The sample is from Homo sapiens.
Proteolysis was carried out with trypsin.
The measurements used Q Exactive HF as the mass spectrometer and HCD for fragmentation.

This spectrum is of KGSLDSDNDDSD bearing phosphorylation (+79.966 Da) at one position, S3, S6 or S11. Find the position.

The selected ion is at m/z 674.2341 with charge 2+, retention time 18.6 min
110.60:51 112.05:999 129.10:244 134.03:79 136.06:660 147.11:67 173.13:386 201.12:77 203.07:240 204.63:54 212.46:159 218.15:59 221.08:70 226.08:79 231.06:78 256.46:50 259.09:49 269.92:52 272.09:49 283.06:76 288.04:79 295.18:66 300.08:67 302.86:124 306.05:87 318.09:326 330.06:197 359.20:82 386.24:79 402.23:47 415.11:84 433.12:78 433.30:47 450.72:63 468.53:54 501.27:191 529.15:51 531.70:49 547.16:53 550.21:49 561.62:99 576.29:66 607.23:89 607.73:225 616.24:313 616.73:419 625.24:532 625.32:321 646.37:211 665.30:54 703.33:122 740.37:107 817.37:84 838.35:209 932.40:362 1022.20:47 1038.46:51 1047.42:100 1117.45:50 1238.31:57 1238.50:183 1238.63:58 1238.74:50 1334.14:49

ion(s): b7+ at 703.33, b9+ at 932.40 and b10+ at 1047.42 | fits: S11 | does not fit: S6. It is S11, and not S3, that fits b5+ at 501.27, b7+ at 703.33 and b9+ at 932.40. S11 bears the modification, and the peptide is KGSLDSDNDDS(ph)D.

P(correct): 99%
Matched peaks: 386.24 [b4+] | 501.27 [b5+] | 703.33 [b7+] | 817.37 [b8+] | 932.40 [b9+] | 1047.42 [b10+] | 203.07 [y2-H3PO4+] | 318.09 [y3-H3PO4+] | 433.12 [y4-H3PO4+] | 547.16 [y5-H3PO4+] | 625.24 [p-H3PO4++]